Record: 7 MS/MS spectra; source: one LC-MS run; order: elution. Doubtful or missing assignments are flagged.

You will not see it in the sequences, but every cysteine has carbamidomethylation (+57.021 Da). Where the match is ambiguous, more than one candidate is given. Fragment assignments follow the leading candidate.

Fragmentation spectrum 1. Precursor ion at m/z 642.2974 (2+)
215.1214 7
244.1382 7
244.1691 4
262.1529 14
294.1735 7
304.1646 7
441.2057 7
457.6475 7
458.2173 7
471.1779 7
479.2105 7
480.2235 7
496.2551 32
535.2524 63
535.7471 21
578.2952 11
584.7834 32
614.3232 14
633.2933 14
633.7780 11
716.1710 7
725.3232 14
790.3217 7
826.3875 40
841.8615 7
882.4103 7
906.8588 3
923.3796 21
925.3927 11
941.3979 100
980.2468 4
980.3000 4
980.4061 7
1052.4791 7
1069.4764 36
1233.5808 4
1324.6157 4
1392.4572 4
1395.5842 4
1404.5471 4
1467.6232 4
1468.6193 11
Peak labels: 262.1529 = y2 +SR, 496.2551 = y4 +AY, 725.3232 = y6 +ND, 941.3979 = y8 +DT, 1069.4764 = y9 +K, 535.2524 = y9^2, 584.7834 = y10^2 +V, 458.2173 = b4, 244.1382 = y2-H2O, 923.3796 = y8-H2O, 1052.4791 = y9-NH3, 441.2057 = b4-NH3, 633.2933 = precursor-H2O^2, 633.7780 = precursor-NH3^2
Proposed sequence: DVKDTNDAYSR (almost certain, 99%)
Calculated mass: 1282.5790 Da
Neutral mass: 1282.580 Da

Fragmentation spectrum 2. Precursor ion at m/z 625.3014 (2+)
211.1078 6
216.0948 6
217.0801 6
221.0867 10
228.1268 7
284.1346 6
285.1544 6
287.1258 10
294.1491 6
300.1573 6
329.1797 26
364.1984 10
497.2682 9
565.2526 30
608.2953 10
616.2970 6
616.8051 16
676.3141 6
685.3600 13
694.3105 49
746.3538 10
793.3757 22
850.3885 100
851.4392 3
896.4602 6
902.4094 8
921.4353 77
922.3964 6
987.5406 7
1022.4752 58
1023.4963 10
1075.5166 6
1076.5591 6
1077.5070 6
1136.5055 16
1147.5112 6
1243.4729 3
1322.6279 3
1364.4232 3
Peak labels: 565.2526 = y5, 694.3105 = y6 +E, 793.3757 = y7 +V, 850.3885 = y8 +G, 921.4353 = y9 +A, 1022.4752 = y10 +T, 1136.5055 = y11 +N, 329.1797 = b3 +LNT, 685.3600 = b7, 211.1078 = b2-NH3, 616.2970 = precursor-H2O^2, 217.0801 = int(ES)
Proposed sequence: LNTAGVESSSER (almost certain, 99%)
Calculated mass: 1248.5946 Da
Neutral mass: 1248.588 Da

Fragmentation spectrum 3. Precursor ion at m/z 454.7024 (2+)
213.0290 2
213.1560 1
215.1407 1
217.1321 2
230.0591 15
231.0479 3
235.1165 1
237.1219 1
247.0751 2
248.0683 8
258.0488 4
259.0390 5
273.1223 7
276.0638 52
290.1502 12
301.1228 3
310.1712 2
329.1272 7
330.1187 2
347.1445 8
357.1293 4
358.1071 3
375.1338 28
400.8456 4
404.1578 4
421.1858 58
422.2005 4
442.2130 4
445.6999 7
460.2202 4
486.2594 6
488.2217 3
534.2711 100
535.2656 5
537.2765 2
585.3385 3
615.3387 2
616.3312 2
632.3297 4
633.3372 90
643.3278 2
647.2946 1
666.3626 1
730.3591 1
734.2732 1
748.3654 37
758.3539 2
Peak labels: 290.1502 = y2 +DR, 421.1858 = y3 +M, 534.2711 = y4 +I, 633.3372 = y5 +V, 748.3654 = y6 +D, 276.0638 = b2 +CD, 375.1338 = b3 +V, 488.2217 = b4 +I, 273.1223 = y2-NH3, 404.1578 = y3-NH3, 730.3591 = y6-H2O, 248.0683 = a2, 460.2202 = a4, 445.6999 = precursor-H2O^2, 247.0751 = int(MD)
Proposed sequence: CDVIMDR (almost certain, 99%)
Calculated mass: 907.3892 Da
Neutral mass: 907.390 Da

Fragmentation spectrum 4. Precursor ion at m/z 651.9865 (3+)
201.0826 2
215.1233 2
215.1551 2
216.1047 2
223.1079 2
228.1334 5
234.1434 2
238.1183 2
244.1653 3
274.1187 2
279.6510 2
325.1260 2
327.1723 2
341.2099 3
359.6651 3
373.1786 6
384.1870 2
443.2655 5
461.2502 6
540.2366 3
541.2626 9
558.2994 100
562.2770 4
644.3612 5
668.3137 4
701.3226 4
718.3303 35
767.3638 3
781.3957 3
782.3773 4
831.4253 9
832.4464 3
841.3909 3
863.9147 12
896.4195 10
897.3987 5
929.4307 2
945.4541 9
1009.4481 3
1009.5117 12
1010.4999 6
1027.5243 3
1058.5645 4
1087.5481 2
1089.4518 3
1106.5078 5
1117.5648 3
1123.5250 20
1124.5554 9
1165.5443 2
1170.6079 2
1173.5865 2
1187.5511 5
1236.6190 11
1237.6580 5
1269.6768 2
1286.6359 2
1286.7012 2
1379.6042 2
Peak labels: 461.2502 = y4, 558.2994 = y5 +P, 279.6510 = y5^2, 718.3303 = y6 +C, 359.6651 = y6^2, 831.4253 = y7 +I, 945.4541 = y8 +N, 1286.6359 = y11 +VEL, 863.9147 = y15^2, 228.1334 = b2 +NL, 767.3638 = b7, 384.1870 = b7^2, 896.4195 = b8 +E, 1009.5117 = b9 +L, 1123.5250 = b10 +N, 562.2770 = b10^2, 1236.6190 = b11 +I, 373.1786 = y3-NH3, 541.2626 = y5-NH3, 1106.5078 = b10-NH3, 1379.6042 = b12-NH3
Proposed sequence: NLDTSHVELNICPANTR (almost certain, 99%)
Calculated mass: 1952.9374 Da
Neutral mass: 1952.938 Da

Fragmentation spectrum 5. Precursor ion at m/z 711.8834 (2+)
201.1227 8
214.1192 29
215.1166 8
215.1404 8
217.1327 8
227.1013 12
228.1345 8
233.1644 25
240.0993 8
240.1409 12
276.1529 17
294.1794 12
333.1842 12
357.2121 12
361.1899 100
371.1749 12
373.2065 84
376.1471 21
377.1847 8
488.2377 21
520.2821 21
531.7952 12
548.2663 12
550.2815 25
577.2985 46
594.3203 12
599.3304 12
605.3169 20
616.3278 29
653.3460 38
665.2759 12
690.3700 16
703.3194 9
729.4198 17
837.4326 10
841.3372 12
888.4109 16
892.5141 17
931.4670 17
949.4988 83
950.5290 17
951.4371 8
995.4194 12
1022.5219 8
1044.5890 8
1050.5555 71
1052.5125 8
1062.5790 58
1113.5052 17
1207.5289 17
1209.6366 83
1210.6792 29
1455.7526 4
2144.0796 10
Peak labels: 276.1529 = y2 +EK, 373.2065 = y3 +P, 488.2377 = y4 +D, 616.3278 = y5 +K, 729.4198 = y6 +L, 949.4988 = y8 +GY, 1062.5790 = y9 +I, 531.7952 = y9^2, 1209.6366 = y10 +F, 214.1192 = b2 +NV, 361.1899 = b3 +F, 1050.5555 = b9, 1044.5890 = y9-H2O, 227.1013 = int(PE), 357.2121 = int(LKD)
Proposed sequence: NVFIGYLKDPEK (about even, 60%) / NVFLGYLKDPEK (less likely, 35%)
These differ only by I and L, which have the same mass.
Neutral mass: 1421.752 Da

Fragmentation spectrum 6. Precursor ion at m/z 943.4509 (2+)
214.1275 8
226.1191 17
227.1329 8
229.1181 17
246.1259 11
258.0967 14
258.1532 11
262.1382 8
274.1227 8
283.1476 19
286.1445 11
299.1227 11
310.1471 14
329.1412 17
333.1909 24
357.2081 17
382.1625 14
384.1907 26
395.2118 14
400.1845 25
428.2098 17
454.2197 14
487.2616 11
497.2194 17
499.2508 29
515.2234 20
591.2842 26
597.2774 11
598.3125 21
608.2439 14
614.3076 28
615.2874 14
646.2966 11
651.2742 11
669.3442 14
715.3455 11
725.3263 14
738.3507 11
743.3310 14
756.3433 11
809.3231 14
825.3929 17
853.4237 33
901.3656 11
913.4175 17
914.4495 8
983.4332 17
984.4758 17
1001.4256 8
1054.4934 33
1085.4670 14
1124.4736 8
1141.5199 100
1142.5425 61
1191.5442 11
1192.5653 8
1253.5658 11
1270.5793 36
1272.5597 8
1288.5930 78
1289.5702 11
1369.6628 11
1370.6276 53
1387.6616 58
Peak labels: 853.4237 = y7, 1054.4934 = y9 +SN, 1141.5199 = y10 +S, 1288.5930 = y11 +F, 1387.6616 = y12 +V, 400.1845 = b5, 499.2508 = b6 +V, 598.3125 = b7 +V, 357.2081 = y3-H2O, 738.3507 = y6-H2O, 1270.5793 = y11-H2O, 1369.6628 = y12-H2O, 1370.6276 = y12-NH3, 229.1181 = int(EV), 608.2439 = int(PSYME)
Proposed sequence: AAAADVVFSSNPSYMEVK (highly likely, 90%)
Calculated mass: 1884.8928 Da
Neutral mass: 1884.887 Da

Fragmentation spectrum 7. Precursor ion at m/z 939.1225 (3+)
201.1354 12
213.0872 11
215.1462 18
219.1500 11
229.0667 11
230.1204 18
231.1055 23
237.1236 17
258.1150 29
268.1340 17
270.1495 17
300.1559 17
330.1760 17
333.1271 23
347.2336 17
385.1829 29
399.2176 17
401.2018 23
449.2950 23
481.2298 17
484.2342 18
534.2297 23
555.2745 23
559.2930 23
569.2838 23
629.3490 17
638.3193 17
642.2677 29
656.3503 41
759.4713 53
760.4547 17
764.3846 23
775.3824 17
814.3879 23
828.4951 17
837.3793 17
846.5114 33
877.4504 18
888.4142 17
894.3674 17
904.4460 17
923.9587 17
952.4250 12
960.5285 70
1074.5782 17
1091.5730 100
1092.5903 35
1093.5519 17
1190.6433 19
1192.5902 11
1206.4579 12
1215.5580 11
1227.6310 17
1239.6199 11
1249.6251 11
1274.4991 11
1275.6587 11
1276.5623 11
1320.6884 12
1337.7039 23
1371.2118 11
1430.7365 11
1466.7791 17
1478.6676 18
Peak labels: 347.2336 = y3 +SIK, 759.4713 = y7, 960.5285 = y9 +NS, 1091.5730 = y10 +M, 1190.6433 = y11 +V, 1337.7039 = y12 +F, 1466.7791 = y13 +E, 300.1559 = b3 +GLE, 401.2018 = b4 +T, 952.4250 = b9, 1478.6676 = b14, 828.4951 = y8-H2O, 1320.6884 = y12-NH3, 923.9587 = y17-NH3^2, 1249.6251 = y23-H2O^2, 484.2342 = b5-H2O, 555.2745 = b6-H2O
Proposed sequence: GLETTATYDPATQEFVMNSPTITSIK (highly likely, 90%)
Calculated mass: 2814.3633 Da
Neutral mass: 2814.346 Da

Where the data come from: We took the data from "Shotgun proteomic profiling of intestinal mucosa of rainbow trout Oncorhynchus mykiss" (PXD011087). Taxon: Oncorhynchus mykiss. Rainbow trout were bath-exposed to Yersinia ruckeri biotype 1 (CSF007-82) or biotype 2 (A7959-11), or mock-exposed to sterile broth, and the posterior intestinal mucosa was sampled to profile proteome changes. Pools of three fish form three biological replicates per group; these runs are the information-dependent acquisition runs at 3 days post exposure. Sample conditions: material: posterior intestinal mucosa; treatment: Yersinia ruckeri biotype 2 (A7959-11) bath exposure; time: 3 days post exposure; extract: FASP tryptic digest. For digestion, trypsin was used. Instrument for these spectra: TripleTOF 5600.